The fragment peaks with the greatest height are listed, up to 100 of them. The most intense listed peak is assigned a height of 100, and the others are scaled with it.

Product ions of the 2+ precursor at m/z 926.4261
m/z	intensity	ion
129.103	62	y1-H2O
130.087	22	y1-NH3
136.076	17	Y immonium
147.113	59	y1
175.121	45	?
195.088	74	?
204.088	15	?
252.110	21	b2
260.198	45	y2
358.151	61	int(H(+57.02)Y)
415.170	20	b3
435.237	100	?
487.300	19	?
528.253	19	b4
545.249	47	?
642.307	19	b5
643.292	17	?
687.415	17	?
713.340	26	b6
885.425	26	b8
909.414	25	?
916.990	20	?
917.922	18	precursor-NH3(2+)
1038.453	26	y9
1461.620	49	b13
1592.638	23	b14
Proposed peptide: GH(+57.02)YLNATAGTC(+57.02)EEMIK
Confidence: long shot, 25%
Other contenders: (+57.02)-GHYLNATAGTC(+57.02)EEMIK - long shot, 20%; (+57.02)-GHYLNATAGTC(+57.02)EEMLK - long shot, 20%; anything else - long shot, 35%
Precursor neutral mass: 1850.838 Da

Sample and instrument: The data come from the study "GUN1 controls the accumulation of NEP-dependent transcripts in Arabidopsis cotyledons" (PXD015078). The biological source of the sample is Arabidopsis thaliana. Sample conditions: strain: Col-0; genotype: wild type; material: seedlings (cotyledons); treatment: none (no lincomycin); time: 6 days after sowing; extract: soluble protein fraction. Enzyme: trypsin. The mass spectrometer was Q Exactive.